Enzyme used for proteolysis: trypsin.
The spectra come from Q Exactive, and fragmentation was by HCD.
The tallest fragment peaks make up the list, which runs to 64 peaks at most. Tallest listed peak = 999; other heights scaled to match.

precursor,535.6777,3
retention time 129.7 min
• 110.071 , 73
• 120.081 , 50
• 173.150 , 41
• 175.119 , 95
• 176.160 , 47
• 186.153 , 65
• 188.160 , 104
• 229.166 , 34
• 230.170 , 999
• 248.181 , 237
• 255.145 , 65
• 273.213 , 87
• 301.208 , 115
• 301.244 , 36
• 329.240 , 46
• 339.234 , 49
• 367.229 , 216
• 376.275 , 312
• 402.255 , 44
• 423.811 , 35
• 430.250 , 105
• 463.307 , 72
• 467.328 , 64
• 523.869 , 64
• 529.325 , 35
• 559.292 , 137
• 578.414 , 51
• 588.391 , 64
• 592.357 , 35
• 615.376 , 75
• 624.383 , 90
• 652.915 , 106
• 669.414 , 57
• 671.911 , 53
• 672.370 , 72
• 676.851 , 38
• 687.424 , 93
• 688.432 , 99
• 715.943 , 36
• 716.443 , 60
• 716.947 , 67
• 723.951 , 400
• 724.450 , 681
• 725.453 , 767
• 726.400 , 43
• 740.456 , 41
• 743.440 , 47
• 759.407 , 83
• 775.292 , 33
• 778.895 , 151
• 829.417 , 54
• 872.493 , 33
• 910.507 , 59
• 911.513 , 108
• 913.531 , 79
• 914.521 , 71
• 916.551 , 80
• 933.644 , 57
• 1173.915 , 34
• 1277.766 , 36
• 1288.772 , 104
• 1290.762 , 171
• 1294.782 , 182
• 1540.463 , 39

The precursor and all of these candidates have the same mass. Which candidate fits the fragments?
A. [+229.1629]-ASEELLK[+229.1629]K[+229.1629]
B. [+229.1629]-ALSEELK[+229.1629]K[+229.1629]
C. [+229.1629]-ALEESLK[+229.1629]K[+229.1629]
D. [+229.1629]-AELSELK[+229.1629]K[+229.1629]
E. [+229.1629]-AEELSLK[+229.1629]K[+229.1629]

Candidate E.

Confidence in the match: 99%
Marked peaks:
* 230.170 = tag ion
* 376.275 = y1
* 559.292 = b3
* 301.208 = b1
* 652.915 = y7^2
* 430.250 = b2
* 273.213 = a1
* 759.407 = b5
* 615.376 = b7^2
* 672.370 = b4
* 523.869 = y5^2
* 588.391 = y6^2
* 467.328 = y4^2
* 933.644 = y4
* 402.255 = a2
* 423.811 = y3^2
* 872.493 = b6